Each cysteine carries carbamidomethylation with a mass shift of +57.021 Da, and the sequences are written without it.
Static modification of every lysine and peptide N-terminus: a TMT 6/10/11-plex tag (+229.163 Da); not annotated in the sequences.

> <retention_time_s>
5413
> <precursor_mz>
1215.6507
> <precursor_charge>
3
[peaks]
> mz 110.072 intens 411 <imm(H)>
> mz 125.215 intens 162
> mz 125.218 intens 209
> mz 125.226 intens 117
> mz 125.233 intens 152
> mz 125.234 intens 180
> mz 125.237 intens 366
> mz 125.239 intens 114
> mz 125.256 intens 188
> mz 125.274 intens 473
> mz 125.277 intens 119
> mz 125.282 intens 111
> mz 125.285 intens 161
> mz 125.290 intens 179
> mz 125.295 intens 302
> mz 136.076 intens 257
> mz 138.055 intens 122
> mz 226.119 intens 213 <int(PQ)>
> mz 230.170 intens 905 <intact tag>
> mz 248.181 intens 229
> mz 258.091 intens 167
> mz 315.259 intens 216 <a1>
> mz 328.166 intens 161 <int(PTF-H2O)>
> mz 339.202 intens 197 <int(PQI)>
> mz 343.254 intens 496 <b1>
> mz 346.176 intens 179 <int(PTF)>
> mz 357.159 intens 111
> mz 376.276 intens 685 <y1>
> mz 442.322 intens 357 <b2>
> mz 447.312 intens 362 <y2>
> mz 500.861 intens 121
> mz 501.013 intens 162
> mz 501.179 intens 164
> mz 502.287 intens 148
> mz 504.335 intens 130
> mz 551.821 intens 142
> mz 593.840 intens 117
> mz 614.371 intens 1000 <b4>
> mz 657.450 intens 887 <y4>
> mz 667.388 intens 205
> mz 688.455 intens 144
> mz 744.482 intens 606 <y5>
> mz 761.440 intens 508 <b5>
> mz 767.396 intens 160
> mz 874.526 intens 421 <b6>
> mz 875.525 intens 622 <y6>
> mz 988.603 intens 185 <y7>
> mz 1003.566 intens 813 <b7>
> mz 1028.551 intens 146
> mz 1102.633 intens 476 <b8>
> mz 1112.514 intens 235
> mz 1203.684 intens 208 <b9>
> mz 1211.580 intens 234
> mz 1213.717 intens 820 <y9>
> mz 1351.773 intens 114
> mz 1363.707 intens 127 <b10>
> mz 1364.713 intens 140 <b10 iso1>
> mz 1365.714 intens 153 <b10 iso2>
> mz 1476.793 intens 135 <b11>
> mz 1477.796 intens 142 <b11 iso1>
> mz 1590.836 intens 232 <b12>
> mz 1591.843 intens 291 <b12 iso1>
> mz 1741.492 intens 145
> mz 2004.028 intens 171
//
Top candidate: LVGDFLEVTCINPTFIMDHPQIMSPLAK (confident)
Calculated monoisotopic mass: 3643.9222 Da; Error: +2.2 ppm; Matched intensity: 66%; Cleavages seen: 18 of 27; Protein: Lysine--tRNA ligase (kars1, A0A8C5B6I7); Residues: 469-496; Organism: Gadus morhua

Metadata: Species sampled: Gadus morhua. Recorded for this sample: material: liver. Digestion: trypsin. Which instrument and fragmentation? Q Exactive and HCD.